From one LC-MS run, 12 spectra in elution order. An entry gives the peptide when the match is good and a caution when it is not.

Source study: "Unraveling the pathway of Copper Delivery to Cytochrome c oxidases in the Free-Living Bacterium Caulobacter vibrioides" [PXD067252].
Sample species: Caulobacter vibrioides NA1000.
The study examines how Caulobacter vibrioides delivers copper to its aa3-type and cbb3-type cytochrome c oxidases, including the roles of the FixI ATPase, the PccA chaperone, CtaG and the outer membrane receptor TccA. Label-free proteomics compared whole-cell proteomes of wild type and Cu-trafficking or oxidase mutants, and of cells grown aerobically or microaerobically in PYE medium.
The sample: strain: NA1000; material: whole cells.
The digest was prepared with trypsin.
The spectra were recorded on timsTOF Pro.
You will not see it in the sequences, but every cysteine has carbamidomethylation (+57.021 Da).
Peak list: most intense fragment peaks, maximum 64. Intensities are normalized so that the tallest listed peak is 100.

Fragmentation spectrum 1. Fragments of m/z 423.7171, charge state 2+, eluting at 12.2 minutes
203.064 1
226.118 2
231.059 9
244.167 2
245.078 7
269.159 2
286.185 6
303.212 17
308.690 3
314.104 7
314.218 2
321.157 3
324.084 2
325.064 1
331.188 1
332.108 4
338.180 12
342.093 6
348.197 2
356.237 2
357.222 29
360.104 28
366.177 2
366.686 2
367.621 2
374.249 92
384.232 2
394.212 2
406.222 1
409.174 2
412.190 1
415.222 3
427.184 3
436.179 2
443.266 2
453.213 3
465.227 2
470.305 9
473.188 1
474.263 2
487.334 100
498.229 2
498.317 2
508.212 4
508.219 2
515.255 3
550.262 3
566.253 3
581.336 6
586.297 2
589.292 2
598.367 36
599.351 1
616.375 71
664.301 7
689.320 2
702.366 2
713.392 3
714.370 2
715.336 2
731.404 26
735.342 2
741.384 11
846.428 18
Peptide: unassigned

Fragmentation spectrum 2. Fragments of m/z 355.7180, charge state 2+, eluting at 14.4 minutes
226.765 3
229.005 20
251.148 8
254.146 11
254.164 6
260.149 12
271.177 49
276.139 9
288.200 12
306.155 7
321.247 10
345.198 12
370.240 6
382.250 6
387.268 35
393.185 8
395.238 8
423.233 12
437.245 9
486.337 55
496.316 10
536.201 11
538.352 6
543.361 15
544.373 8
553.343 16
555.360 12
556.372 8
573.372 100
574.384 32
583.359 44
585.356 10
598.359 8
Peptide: none found

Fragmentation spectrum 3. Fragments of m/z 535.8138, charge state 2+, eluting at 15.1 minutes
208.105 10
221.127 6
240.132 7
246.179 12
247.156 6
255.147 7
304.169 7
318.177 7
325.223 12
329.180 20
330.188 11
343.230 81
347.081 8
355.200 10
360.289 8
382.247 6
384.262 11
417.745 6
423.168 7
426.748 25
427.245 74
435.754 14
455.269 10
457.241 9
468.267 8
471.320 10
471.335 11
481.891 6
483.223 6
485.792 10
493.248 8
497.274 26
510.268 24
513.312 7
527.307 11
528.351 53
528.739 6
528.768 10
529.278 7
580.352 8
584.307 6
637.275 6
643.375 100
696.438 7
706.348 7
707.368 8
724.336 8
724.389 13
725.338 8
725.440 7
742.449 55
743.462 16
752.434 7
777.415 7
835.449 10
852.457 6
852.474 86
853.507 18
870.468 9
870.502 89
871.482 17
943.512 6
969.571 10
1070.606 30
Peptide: not identified

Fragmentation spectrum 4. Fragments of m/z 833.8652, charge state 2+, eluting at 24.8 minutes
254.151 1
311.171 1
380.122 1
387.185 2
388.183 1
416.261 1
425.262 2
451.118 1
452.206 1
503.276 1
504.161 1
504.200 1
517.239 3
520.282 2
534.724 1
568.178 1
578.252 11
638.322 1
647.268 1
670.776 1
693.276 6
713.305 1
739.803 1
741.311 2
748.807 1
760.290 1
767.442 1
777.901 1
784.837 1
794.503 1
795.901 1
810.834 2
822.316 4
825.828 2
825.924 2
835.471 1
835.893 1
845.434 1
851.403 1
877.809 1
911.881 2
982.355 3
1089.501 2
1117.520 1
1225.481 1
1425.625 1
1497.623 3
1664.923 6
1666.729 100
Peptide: no confident match

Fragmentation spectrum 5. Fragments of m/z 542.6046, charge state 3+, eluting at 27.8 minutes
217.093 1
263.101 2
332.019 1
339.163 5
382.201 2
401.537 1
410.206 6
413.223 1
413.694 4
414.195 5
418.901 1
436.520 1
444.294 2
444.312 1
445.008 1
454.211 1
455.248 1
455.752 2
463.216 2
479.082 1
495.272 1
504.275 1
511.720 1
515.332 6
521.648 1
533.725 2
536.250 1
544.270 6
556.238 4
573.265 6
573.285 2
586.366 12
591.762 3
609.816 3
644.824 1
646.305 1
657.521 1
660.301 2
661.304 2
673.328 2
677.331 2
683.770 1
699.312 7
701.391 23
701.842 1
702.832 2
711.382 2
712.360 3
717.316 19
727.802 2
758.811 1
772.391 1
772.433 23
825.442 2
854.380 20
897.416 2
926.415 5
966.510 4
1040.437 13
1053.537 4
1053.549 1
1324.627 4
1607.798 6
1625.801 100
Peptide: M[Oxidation]SPLDGVM[Oxidation]FTQLVR, probability 0.25
Explained peaks:
- y4, 515.332
- y7++ +M[Oxidation]FT, 455.752
- parent, 1625.801

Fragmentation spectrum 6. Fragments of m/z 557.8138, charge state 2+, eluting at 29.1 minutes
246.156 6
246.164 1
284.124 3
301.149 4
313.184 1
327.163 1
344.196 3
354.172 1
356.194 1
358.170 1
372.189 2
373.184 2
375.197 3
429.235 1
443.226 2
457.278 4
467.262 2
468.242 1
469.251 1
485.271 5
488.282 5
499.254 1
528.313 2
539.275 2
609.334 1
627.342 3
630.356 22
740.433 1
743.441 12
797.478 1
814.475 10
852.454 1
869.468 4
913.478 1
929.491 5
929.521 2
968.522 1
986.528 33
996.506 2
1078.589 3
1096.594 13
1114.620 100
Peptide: no confident match

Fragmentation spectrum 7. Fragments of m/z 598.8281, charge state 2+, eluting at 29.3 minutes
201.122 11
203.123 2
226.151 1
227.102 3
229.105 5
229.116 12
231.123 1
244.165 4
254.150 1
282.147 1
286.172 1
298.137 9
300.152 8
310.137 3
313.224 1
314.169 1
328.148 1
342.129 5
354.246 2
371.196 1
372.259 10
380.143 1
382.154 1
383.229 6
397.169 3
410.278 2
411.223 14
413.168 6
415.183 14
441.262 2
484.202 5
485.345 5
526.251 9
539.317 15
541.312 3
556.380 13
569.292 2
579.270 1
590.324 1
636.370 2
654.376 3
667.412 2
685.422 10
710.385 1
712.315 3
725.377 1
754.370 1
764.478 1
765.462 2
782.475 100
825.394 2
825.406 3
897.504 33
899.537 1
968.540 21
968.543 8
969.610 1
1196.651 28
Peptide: unknown

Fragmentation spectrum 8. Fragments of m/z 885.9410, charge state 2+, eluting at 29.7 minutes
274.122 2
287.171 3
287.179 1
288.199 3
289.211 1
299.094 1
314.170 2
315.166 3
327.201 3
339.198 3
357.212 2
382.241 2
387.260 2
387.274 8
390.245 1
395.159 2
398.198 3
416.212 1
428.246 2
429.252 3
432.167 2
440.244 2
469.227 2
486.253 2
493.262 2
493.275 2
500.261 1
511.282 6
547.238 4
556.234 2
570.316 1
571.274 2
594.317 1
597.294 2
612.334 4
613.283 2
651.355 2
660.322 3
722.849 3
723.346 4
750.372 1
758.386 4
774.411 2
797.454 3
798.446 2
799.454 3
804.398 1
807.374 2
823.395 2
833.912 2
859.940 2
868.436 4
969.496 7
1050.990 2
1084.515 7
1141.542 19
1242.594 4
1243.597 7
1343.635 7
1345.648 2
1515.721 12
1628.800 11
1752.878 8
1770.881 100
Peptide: not identified

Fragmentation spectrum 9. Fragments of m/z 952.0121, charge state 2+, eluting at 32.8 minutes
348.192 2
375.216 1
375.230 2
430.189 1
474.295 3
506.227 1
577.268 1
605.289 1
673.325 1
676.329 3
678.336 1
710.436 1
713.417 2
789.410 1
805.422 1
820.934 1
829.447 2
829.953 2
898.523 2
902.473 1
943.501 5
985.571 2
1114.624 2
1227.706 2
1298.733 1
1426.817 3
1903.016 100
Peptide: YPSQLSGGQRQRVALSR, probability 0.55
Explained peaks:
- y3 +LSR, 375.230
- y11, 1227.706
- b6, 676.329
- parent-NH3++, 943.501
- parent, 1903.016

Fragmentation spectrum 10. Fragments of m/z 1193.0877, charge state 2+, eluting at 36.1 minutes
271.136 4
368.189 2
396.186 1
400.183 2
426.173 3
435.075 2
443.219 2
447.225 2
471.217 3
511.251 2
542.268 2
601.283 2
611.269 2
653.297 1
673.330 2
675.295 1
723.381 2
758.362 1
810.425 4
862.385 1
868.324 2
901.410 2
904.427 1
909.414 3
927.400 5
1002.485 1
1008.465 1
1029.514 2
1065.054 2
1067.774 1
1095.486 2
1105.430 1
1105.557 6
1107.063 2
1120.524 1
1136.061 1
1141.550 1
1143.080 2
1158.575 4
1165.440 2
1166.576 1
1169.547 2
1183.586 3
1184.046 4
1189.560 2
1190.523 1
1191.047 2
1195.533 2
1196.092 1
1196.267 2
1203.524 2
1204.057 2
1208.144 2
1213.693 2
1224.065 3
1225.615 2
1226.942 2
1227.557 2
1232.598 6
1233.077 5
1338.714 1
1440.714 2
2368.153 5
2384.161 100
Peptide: not identified

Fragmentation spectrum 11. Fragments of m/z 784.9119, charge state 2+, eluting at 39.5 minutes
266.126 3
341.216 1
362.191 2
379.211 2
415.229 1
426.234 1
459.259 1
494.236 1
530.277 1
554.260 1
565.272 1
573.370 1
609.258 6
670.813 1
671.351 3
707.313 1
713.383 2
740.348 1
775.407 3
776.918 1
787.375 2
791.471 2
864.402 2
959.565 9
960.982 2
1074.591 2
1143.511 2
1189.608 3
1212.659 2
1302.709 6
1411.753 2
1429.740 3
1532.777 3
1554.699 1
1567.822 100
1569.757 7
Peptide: no reliable match
Part of the spectrum fits: HQLDDPAFAALLTR [z=2] - b2 266.126, b3 379.211, b4 494.236, y5 573.370, y9 959.565, y10 1074.591, y12 1302.709

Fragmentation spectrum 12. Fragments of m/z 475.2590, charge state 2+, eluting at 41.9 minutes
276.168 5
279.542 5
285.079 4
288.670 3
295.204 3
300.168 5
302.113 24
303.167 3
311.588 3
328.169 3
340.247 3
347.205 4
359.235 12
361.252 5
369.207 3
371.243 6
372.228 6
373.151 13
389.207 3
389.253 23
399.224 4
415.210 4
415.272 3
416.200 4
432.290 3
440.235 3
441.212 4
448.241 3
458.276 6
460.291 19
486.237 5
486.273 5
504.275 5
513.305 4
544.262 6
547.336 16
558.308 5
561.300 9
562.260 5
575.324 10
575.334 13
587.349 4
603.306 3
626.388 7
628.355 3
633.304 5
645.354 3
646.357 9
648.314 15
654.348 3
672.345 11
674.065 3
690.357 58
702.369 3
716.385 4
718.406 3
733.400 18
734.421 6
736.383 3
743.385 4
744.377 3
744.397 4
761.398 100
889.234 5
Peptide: no confident match